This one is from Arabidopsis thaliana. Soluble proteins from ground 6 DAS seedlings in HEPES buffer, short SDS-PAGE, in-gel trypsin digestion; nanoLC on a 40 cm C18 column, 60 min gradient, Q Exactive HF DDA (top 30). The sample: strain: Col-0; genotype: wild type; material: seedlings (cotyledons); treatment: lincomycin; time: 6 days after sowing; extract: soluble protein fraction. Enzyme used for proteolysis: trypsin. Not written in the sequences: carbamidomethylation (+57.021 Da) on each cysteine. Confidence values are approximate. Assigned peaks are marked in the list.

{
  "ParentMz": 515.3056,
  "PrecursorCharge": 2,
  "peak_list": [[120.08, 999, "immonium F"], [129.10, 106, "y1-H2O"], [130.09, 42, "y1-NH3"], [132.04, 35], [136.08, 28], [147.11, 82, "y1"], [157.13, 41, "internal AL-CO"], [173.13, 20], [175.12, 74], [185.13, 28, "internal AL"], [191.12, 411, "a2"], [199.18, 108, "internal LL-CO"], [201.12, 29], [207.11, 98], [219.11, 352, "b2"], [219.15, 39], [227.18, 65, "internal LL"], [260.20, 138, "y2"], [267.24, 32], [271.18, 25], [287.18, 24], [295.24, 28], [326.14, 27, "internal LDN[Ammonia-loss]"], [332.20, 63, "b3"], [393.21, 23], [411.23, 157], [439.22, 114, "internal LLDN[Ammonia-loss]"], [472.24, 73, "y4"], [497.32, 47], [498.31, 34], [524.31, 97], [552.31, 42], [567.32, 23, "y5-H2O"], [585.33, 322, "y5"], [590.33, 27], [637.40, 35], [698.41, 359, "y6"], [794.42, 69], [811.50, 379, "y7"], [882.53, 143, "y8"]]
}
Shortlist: {"FALLLDN[Ammonia-loss]LK": "favoured"}
Precursor neutral mass: 1028.597 Da